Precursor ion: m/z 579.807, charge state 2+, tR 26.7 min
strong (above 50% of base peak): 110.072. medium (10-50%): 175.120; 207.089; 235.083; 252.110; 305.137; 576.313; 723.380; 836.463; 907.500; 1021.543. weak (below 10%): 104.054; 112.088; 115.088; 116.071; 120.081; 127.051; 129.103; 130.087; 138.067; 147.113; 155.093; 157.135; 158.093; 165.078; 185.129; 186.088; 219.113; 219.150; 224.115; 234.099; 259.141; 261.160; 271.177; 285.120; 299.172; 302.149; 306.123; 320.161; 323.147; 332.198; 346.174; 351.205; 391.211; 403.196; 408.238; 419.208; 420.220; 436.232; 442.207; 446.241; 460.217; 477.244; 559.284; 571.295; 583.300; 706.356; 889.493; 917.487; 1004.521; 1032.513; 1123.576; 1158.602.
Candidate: HNALFVGGSTR
Estimated confidence: 99%
Close rivals: n/a
PTMs: none | Elemental formula: C50H79N17O15 | Monoisotopic mass: 1157.5942 Da | Share of listed intensity explained: 87% | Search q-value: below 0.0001 | Precursor neutral mass: 1157.599 Da
Identified fragments:
* 110.072 = H immonium
* 112.088 = R-17 immonium
* 120.081 = F immonium
* 157.135 = int AL-28
* 158.093 = y1-17
* 175.120 = y1
* 185.129 = int AL
* 186.088 = int NA
* 224.115 = a2
* 234.099 = b2-18
* 235.083 = b2-17
* 252.110 = b2
* 259.141 = y2-17
* 261.160 = int LF
* 299.172 = int NAL
* 305.137 = b3-18
* 306.123 = b3-17
* 323.147 = b3
* 332.198 = int ALF
* 346.174 = y3-17
* 403.196 = y4-17
* 408.238 = a4
* 419.208 = b4-17
* 420.220 = y4
* 436.232 = b4
* 446.241 = int NALF
* 460.217 = y5-17
* 477.244 = y5
* 559.284 = y6-17
* 571.295 = precursor-17^2+
* 576.313 = y6
* 583.300 = b5
* 706.356 = y7-17
* 723.380 = y7
* 836.463 = y8
* 889.493 = y9-18
* 907.500 = y9
* 1004.521 = y10-17
* 1021.543 = y10
* 1158.602 = precursor

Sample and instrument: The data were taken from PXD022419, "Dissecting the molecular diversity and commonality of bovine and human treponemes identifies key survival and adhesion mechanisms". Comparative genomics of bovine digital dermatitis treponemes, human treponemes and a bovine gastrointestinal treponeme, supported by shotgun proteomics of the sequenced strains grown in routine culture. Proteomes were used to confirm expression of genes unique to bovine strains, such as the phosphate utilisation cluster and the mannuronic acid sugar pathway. Conditions of this sample: material: cell pellet. Protease for the digest: trypsin. Which instrument? Q Exactive.